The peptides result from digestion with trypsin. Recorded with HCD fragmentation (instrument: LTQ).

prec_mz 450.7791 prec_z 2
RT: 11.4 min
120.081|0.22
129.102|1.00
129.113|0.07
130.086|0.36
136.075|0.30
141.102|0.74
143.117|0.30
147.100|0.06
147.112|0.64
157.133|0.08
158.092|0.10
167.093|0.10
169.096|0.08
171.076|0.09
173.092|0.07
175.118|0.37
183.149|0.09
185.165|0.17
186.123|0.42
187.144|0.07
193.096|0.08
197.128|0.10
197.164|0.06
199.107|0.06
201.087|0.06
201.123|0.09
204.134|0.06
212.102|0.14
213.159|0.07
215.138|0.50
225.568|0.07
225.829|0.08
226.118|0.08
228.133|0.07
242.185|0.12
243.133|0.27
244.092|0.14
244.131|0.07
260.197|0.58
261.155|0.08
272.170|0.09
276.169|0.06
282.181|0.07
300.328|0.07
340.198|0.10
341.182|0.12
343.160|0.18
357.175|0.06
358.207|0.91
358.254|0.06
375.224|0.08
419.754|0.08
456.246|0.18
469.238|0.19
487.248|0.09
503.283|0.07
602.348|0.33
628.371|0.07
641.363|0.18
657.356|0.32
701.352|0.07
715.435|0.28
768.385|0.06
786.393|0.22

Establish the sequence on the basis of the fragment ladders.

A neutral mass of 899.544 Da follows from the precursor at m/z 450.7791 with charge 2+.

Stepping through the y ions from the C-terminus, beginning from water plus a proton (19.018):
y1 147.112: +128.094 = K
y2 260.197: +113.085 = L/I
y3 375.224: +115.027 = D
y4 503.283: +128.059 = Q
y5 602.348: +99.065 = V
y6 715.435: +113.087 = L/I
Difference between MH+ and the last y ion: 185.12 = K with the terminal +57.02

b-ion series, N-terminus onward, starting at 1.007 (a proton):
b1 186.123: +185.116 = K with the terminal +57.02
b? 641.363: +455.240 = a gap of unknown composition
From the end of the b ladder to the whole peptide (MH+, less water): 241.18 = a mass that would fit K + L/I

So the match is [Carbamidomethyl]-KLVQDIK, and its mass works out to 899.544 Da. Note that the steps do not separate L from I.

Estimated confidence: fairly confident
Peak annotations: y1-H2O 129.102 | y1-NH3 130.086 | y1 147.112 | b1 186.123 | y2-H2O 242.185 | y2 260.197 | b2-NH3 282.181 | int. VQD 343.160 | int. QDI 357.175 | y3 375.224 | int. LVQD 456.246 | y4 503.283 | y5 602.348 | b5 641.363 | y6 715.435